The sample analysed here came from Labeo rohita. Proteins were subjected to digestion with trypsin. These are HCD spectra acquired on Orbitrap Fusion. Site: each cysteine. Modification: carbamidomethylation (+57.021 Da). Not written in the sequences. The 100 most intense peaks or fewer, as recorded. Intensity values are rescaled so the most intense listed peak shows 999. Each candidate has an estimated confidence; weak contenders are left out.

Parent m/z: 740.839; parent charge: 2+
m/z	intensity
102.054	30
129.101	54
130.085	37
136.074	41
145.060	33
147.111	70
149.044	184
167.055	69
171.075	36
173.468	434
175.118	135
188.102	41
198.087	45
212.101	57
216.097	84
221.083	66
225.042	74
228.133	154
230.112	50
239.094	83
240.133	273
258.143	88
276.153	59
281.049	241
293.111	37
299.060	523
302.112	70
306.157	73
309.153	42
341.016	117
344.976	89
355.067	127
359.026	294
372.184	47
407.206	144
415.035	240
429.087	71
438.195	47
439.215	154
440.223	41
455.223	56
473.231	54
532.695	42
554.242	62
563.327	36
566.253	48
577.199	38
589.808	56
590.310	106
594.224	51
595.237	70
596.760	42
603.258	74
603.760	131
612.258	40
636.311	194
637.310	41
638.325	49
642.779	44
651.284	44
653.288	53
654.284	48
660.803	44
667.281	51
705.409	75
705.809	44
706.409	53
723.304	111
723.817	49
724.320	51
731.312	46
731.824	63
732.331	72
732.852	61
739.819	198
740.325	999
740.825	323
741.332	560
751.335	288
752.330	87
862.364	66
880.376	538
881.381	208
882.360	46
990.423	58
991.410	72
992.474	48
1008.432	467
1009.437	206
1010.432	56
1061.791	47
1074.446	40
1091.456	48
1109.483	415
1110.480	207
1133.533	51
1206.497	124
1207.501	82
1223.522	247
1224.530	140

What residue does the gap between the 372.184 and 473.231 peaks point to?
They sit 101.047 apart, and that matches threonine (T) (residue mass 101.048).

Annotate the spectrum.
y1+ +R at 175.118, y2+ +M at 306.157, y3+ +T at 407.206, y5+ +TQ at 636.311, y6+ +D at 751.335, y7+ +E at 880.376, y8+ +Q at 1008.432, y9+ +T at 1109.483, y10+ +N at 1223.522, y10++ at 612.258, b2+ +GS at 145.060, b3+ +L at 258.143, b4+ +N at 372.184, b5+ +T at 473.231, y7-H2O+ at 862.364, y8-H2O+ at 990.423, y8-NH3+ at 991.410, y10-NH3+ at 1206.497, y10-H2O++ at 603.258, y10-NH3++ at 603.760, b3-H2O+ at 240.133, b5-H2O+ at 455.223, precursor-H2O++ at 731.824, internal-NT-CO at 188.102, internal-NT-H2O at 198.087, internal-TQ-H2O at 212.101, internal-NT at 216.097, internal-LN at 228.133, internal-TQ at 230.112, immonium E at 102.054, y5+ isotope at 637.310, precursor-H2O++ isotope at 732.331, y7+ isotope at 881.381, y8+ isotope at 1009.437, y8+ 2nd isotope at 1010.432, y9+ isotope at 1110.480, y10-NH3+ isotope at 1207.501, y10+ isotope at 1224.530

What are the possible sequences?
#1 GSLNTQEDTQTMR (0.99)

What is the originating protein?
Chymotrypsin B (H4Q32_001479, A0ABQ8MI91), residues 92 to 104; number of other genes with the same peptide: 1.

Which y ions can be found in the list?
y1, y2, y3, y5, y6, y7, y8, y9 and y10.

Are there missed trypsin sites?
Missed sites: 0.